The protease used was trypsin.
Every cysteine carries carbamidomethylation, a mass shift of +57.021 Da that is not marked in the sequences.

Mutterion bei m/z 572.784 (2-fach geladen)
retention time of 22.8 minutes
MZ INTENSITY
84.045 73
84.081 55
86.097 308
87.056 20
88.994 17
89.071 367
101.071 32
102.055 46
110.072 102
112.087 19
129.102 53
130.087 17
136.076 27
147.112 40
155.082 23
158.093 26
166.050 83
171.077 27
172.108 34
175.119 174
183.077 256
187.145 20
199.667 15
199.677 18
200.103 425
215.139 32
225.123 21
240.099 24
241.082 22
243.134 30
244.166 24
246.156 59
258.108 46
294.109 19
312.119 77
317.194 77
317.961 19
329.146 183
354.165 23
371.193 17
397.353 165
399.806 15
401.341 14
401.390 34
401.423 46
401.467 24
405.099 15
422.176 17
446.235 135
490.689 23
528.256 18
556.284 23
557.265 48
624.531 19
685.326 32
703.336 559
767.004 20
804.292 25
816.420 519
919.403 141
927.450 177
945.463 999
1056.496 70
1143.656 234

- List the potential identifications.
  - AQELEQEAAR (0.99)

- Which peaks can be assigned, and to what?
  175.119 (y1) | 246.156 (y2) | 317.194 (y3) | 446.235 (y4) | 703.336 (y6) | 816.420 (y7) | 945.463 (y8) | 200.103 (b2) | 329.146 (b3) | 158.093 (y1-NH3) | 556.284 (y5-H2O) | 557.265 (y5-NH3) | 685.326 (y6-H2O) | 927.450 (y8-H2O) | 1056.496 (y9-NH3) | 528.256 (y9-H2O^2) | 183.077 (b2-NH3) | 312.119 (b3-NH3) | 172.108 (a2) | 215.139 (int EL-CO) | 225.123 (int EL-H2O) | 240.099 (int QE-H2O) | 243.134 (int EL) | 258.108 (int QE) | 371.193 (int QEL) | 84.045 (E-H2O immonium) | 86.097 (L/I immonium) | 101.071 (Q immonium) | 102.055 (E immonium) | 112.087 (R-NH3 immonium)

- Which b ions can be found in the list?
  b2 and b3.

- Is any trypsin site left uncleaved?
  None present.

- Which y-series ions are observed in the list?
  y1, y2, y3, y4, y6, y7 and y8.

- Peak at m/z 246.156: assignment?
  m/z 246.156 is assigned as y2, that is, the last 2 residues (AR), charge 1+.